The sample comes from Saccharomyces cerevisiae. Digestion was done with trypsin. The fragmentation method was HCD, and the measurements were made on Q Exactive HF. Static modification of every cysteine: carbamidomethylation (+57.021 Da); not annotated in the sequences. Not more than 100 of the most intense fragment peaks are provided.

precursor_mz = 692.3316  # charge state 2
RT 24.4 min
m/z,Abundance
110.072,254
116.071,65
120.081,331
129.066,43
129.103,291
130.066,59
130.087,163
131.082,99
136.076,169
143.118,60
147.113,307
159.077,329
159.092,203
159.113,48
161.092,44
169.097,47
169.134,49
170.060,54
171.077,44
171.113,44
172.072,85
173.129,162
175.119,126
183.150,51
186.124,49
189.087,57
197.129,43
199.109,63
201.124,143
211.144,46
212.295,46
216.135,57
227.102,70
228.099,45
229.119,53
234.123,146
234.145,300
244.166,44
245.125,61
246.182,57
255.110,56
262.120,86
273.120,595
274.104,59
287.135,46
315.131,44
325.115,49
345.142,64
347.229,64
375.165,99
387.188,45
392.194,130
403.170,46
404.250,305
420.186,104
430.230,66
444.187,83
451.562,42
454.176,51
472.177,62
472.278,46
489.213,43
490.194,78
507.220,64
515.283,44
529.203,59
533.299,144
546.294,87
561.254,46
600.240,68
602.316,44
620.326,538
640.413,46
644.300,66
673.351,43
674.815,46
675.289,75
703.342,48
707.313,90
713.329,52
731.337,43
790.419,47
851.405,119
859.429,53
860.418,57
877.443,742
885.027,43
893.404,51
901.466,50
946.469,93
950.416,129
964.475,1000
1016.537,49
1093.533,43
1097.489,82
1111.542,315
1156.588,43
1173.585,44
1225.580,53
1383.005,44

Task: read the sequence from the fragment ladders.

Neutral mass 1382.649 Da (precursor m/z 692.3316, 2+).

With water plus a proton (19.018) as the starting point, the y ladder from the C-terminus reads:
y1 147.113: +128.095 = K
y2 234.145: +87.032 = S
y3 347.229: +113.084 = L/I
y4 404.250: +57.021 = G
y5 533.299: +129.049 = E
y6 620.326: +87.027 = S
y8 877.443: +257.117 = a gap that could be A + W, or E + Q
y9 964.475: +87.032 = S
y10 1111.542: +147.067 = F
y11 1225.580: +114.038 = N
From the end of the y ladder to the whole peptide (MH+): 158.08 = a gap that could be A + S, or G + T

b series, N-terminal end first, starting from the mass of a proton (1.007):
b2 159.077: +158.070 = a gap that could be A + S, or G + T
b3 273.120: +114.043 = N
b4 420.186: +147.066 = F
b5 507.220: +87.034 = S

Combined: [158.070 Da]NFS[257.117 Da]SEGLSK. These steps give only the mass of each gap. Mass does not tell L from I, so L stands for either.

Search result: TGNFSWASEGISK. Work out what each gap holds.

TG accounts for the 158.070 gap (calc. 158.069).
WA accounts for the 257.117 gap (calc. 257.116).
Total: 1382.647 Da calculated, 1382.649 Da from the precursor.

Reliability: near certain
Peaks accounted for: immonium F (120.081), y(1)-H2O (129.103), y(1)-NH3 (130.087), a(2) (131.082), internal-GI-CO (143.118), y(1) (147.113), b(2) (159.077), immonium W (159.092), internal-GI (171.113), internal-GN (172.072), internal-IS-CO (173.129), internal-IS (201.124), y(2)-H2O (216.135), internal-NF-CO (234.123), y(2) (234.145), a(3) (245.125), b(3)-H2O (255.110), internal-NF (262.120), b(3) (273.120), internal-SEG (274.104), internal-ASEG (345.142), y(3) (347.229), internal-SEGI (387.188), a(4) (392.194), y(4) (404.250), b(4) (420.186), b(5)-H2O (489.213), b(5)-NH3 (490.194), b(5) (507.220), y(5)-H2O (515.283), y(5) (533.299), y(6)-H2O (602.316), y(6) (620.326), y(7)-H2O (673.351), b(6)-H2O (675.289), y(8)-H2O (859.429), y(8)-NH3 (860.418), y(8) (877.443), y(9)-H2O (946.469), y(9) (964.475), y(10)-H2O (1093.533), y(10) (1111.542), y(11) (1225.580)